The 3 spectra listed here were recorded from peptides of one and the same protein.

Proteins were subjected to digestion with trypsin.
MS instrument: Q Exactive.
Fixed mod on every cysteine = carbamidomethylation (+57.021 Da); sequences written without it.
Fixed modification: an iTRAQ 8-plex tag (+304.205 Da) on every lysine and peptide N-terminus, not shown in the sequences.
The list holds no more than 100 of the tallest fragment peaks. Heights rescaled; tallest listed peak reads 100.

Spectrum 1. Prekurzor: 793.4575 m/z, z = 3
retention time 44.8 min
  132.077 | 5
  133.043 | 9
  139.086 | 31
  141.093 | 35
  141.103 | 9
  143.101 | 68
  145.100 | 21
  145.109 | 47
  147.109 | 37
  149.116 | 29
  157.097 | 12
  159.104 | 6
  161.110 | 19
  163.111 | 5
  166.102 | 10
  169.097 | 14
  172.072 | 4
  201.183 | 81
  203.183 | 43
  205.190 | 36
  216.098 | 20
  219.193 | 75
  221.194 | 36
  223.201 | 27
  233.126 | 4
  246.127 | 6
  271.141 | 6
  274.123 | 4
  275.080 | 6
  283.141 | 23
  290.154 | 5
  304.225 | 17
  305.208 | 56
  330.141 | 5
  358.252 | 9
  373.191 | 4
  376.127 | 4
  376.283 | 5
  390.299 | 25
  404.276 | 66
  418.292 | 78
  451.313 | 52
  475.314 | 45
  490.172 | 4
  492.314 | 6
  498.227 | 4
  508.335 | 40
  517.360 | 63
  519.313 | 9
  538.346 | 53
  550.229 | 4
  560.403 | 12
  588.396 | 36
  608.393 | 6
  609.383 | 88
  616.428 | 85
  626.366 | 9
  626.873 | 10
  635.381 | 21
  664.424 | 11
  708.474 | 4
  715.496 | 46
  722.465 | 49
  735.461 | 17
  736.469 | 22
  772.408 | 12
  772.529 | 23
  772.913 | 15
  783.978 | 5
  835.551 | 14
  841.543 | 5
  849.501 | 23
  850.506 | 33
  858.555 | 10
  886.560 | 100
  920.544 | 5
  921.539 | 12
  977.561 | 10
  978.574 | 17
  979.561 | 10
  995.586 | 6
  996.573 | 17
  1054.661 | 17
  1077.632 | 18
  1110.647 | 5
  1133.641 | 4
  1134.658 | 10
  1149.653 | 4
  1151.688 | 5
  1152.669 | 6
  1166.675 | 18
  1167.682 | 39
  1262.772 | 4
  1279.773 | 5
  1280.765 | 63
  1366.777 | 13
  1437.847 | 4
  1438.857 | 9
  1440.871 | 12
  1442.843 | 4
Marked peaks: b6 886.560, y3 609.383, b3 616.428, b1 404.276, b2 517.360, cleaved tag 305.208, y2 538.346, y1 451.313, y4 722.465, b4 715.496, b8 1054.661, y5 835.551, y6-H2O 977.561, imm C(cam) 133.043, y6 995.586, a1 376.283, internal-NTN 330.141, internal-TNC 376.127, internal-PANTN 498.227
Best match: VLVVGNPANTNCLIASK
Reliability: 99%

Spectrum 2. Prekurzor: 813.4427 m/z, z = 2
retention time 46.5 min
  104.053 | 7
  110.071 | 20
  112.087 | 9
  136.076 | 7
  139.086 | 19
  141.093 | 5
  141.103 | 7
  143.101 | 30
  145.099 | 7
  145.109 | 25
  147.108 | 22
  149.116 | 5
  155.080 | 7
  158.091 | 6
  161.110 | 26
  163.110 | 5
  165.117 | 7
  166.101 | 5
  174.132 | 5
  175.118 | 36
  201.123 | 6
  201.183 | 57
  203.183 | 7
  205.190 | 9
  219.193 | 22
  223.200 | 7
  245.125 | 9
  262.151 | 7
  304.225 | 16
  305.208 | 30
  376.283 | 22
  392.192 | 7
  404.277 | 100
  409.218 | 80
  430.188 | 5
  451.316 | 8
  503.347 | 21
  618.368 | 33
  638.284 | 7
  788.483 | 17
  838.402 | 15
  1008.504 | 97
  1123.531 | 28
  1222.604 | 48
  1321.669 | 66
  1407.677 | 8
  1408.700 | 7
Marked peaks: b1 404.277, y9 1008.504, y3 409.218, y11 1222.604, y1 175.118, b3 618.368, y10 1123.531, a1 376.283, b2 503.347, b5 788.483, y7 838.402, imm R-NH3 112.087, y2-NH3 245.125, y3-NH3 392.192, y5 638.284, y2 262.151, internal-LS 201.123, y1-NH3 158.091, internal-SIND 430.188
Best match: VVDGLSINDFSR
Reliability: 99%

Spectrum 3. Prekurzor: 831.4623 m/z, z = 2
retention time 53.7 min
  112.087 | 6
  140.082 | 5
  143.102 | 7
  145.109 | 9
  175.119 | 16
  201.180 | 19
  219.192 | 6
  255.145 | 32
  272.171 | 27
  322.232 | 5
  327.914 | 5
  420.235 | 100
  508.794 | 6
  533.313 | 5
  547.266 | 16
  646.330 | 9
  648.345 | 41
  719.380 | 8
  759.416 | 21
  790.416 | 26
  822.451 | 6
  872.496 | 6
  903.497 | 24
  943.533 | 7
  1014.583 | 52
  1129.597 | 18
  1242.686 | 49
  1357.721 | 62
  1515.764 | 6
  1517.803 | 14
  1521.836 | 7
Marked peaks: b1 420.235, y10 1014.583, y12 1242.686, b3 648.345, y2-NH3 255.145, y2 272.171, b5 790.416, b6 903.497, y7 759.416, y11 1129.597, y1 175.119, y5 547.266, y6 646.330, b4 719.380, y9 943.533, precursor-H2O²⁺ 822.451, imm R-NH3 112.087, y8 872.496, b2 533.313
Best match: DLDAAILVGSMPR
Reliability: 99%

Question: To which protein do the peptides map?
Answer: Malate dehydrogenase (MDH, B2LRS9).

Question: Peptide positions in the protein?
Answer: DLDAAILVGSMPR (80-92), VLVVGNPANTNCLIASK (126-142), VVDGLSINDFSR (299-310).

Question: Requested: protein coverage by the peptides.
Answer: The coverage comes to 42 of 333 residues, or 13%.